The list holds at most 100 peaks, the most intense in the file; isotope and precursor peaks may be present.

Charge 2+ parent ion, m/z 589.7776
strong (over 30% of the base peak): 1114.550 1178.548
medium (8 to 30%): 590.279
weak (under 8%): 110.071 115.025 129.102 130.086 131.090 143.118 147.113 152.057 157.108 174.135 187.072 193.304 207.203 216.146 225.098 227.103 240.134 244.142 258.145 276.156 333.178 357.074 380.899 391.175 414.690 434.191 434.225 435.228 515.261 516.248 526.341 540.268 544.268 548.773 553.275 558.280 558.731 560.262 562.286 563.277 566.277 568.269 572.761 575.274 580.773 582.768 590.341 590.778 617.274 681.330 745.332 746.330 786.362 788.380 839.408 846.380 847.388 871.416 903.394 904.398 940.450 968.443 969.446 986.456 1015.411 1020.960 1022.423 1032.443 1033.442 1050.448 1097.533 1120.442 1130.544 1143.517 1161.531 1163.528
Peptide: RSM(ox)PEQTGEK, probability 90%
PTMs: oxidation on M3
Molecular formula: C46H79N15O19S
Calculated mass: 1177.5397 Da
Error: +0.8 ppm
Matched intensity: 58%
Cleavages seen: 7 of 9
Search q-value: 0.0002
Taxon: Homo sapiens
Ion assignments: 147.113: y1 +K, 276.156: y2 +E, 333.178: y3 +G, 434.225: y4 +T, 562.286: y5 +Q, 788.380: y7 +PE, 244.142: b2 +RS, 391.175: b3 +M(ox), 617.274: b5 +PE, 745.332: b6 +Q, 846.380: b7 +T, 903.394: b8 +G, 1032.443: b9 +E, 129.102: y1-18, 130.086: y1-17, 258.145: y2-18, 544.268: y5-18, 871.416: y8-64, 553.275: b5-64, 681.330: b6-64, 414.690: b7-18^2+, 968.443: b9-64, 1015.411: b9-17, 216.146: a2, 580.773: parent-18^2+, 1178.548: parent, 131.090: y1-17 iso1, 435.228: y4 iso1, 746.330: b6 iso1, 847.388: b7 iso1, 904.398: b8 iso1, 969.446: b9-64 iso1, 1033.442: b9 iso1

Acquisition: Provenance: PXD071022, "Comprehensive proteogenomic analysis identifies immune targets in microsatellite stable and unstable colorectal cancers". The sample originates from Homo sapiens. Conditions of this sample: material: primary tumor tissue (colon); clinical group: colorectal adenocarcinoma; extract: HLA class I peptides (W6/32 immunoprecipitation). The spectra come from peptides that were not subjected to protease digestion. Acquired on Orbitrap Ascend.